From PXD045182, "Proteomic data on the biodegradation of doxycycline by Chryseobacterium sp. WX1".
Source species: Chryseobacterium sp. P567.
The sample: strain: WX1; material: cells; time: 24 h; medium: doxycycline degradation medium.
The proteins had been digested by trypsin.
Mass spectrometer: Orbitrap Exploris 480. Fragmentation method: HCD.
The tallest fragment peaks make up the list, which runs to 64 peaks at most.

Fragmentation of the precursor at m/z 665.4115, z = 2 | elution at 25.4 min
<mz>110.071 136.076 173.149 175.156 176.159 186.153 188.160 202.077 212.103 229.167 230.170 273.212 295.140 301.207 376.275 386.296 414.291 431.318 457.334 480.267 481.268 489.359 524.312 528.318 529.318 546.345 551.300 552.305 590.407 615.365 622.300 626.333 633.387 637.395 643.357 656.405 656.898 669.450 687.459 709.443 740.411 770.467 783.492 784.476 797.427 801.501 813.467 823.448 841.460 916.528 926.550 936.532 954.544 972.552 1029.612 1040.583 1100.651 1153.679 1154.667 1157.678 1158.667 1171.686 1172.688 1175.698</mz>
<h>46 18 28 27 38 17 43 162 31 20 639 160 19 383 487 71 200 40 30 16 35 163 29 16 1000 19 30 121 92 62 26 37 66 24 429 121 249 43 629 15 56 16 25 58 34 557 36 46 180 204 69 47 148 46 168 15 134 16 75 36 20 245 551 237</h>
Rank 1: (tmt)-ALDNPTIK(tmt)
Assignment confidence: very strong, 99%
Other contenders: -
Chemical formula: C54[13C]8H106N12[15N]2O17
Theoretical neutral mass: 1328.8069 Da
Bonds covered: 7 of 7
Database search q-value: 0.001
Measured neutral mass: 1328.808 Da
Order not fixed by the main ion series: none
Matched peaks: 212.103 -> int. NP | 230.170 -> intact tag | 273.212 -> a1 | 301.207 -> b1 | 376.275 -> y1 | 386.296 -> a2 | 414.291 -> b2 | 489.359 -> y2 | 529.318 -> b3 | 590.407 -> y3 | 615.365 -> a4 | 626.333 -> b4-NH3 | 643.357 -> b4 | 656.405 -> prec-H2O++ | 656.898 -> prec-NH3++ | 669.450 -> y4-H2O | 687.459 -> y4 | 740.411 -> b5 | 783.492 -> y5-H2O | 784.476 -> y5-NH3 | 801.501 -> y5 | 813.467 -> a6 | 823.448 -> b6-H2O | 841.460 -> b6 | 916.528 -> y6 | 926.550 -> a7 | 936.532 -> b7-H2O | 954.544 -> b7 | 1029.612 -> y7